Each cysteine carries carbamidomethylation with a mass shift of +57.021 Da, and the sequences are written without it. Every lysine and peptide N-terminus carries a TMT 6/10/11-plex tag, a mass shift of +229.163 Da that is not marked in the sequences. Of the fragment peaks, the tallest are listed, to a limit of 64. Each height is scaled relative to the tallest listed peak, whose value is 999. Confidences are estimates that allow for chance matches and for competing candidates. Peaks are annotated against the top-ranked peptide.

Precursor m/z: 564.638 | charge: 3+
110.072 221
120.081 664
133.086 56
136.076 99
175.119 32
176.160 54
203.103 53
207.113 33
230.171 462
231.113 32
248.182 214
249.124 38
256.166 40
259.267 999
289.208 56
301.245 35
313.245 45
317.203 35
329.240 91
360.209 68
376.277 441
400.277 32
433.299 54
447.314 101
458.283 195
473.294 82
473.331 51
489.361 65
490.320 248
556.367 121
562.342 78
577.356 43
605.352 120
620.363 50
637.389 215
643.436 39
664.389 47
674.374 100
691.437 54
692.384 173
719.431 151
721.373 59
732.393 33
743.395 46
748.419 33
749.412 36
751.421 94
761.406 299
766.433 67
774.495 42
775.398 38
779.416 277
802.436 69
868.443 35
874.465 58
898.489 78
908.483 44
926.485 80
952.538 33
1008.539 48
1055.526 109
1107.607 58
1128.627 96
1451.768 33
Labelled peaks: imm. F = 120.081, cleaved tag = 230.171, y_1 = 376.277, b_5-H2O = 761.406, b_5 = 779.416, y_2 = 490.320, y_3 = 637.389, b_2 = 458.283, b_4 = 692.384, b_3 = 605.352, b_7 = 1055.526, b_4-H2O = 674.374, a_5 = 751.421, b_1 = 329.240, y_2-NH3 = 473.294, b_6 = 926.485, a_6 = 898.489, y_4 = 766.433, y_3-NH3 = 620.363, a_4 = 664.389, b_6-H2O = 908.483, a_3 = 577.356, y_4-NH3 = 749.412, a_1 = 301.245, y_4-H2O = 748.419
Hits:
- VEFSSFEFNK - 0.99
Calculated mass: 1690.8972 Da
Cleavages seen: 9 of 9
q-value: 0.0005
Protein: Sporulation protein YdcC (ydcC, P96619)
Position in protein: 190-199
Neutral mass: 1690.892 Da
Residues the ladder does not order: none

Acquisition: The material is from Bacillus subtilis PY79. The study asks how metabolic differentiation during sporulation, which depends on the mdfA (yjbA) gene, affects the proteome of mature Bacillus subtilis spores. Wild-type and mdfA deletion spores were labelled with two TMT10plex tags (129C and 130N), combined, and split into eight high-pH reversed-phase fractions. The sample: strain: PY79; material: mature spores; extract: high pH reversed-phase peptide fraction; fraction: 5. Digestion protease: trypsin. For these measurements the instrument was Orbitrap Fusion.